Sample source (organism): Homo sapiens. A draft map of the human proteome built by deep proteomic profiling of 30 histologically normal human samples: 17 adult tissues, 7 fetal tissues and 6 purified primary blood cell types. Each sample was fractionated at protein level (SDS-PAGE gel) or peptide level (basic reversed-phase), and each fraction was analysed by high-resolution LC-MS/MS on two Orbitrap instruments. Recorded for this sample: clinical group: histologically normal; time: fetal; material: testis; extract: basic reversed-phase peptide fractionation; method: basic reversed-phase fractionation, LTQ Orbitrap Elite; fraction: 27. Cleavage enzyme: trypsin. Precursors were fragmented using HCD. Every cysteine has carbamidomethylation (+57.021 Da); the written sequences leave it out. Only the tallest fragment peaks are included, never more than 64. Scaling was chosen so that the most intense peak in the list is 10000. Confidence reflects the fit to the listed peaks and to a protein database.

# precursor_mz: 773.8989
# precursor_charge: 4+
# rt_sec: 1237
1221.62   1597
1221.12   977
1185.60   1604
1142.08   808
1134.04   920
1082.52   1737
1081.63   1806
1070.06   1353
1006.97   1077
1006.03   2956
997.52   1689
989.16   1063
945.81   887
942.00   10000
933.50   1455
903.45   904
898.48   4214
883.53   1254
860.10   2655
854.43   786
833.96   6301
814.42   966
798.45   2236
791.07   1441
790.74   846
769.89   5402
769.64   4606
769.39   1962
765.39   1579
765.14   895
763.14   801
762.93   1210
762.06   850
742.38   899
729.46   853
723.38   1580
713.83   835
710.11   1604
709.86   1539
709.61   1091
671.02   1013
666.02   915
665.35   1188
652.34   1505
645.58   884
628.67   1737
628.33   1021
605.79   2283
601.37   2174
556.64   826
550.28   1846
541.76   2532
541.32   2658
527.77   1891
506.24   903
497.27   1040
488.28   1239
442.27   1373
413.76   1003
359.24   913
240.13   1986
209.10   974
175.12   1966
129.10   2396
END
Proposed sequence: KEKEHASGSGAQSEAAGRTEPTGPKLEALR
Confidence: very strong
Not ruled out: none
PTMs: none
Theoretical neutral mass: 3091.5647 Da
Intensity explained: 82%
Cleavages seen: 21 of 29
Protein: Nuclear mitotic apparatus protein 1 (NUMA1, Q14980)
Position in protein: 1097-1126
Protein's organism: Homo sapiens
Measured neutral mass: 3091.566 Da
Labelled peaks: {"y1": 175.12, "internal HA": 209.10, "b2-H2O": 240.13, "y3": 359.24, "y7^2": 413.76, "y8^2": 442.27, "y4": 488.28, "b4-H2O": 497.27, "b10^2": 506.24, "y10^2": 541.32, "b11^2": 541.76, "y5": 601.37, "b12^2": 605.79, "y18^3": 628.33, "y18^3 isotope": 628.67, "b5": 652.34, "y19^3": 671.02, "y28^4": 709.61, "y28^4 isotope": 709.86, "y28^4 2nd isotope": 710.11, "b14^2": 713.83, "b6": 723.38, "y6": 729.46, "y14^2": 762.93, "p-H2O^4": 769.39, "p-NH3^4": 769.64, "p-NH3^4 isotope": 769.89, "y24^3": 790.74, "y24^3 isotope": 791.07, "y15^2": 798.45, "y25^3": 814.42, "y16^2": 833.96, "y26^3": 860.10, "y8": 883.53, "y17^2": 898.48, "y18^2": 942.00, "y28^3": 945.81, "y19-NH3^2": 997.52, "y19^2": 1006.03, "y21^2": 1070.06, "y10": 1081.63, "b11": 1082.52, "b23^2": 1134.04, "y23^2": 1142.08, "y24^2": 1185.60, "y25^2": 1221.12, "y25^2 isotope": 1221.62}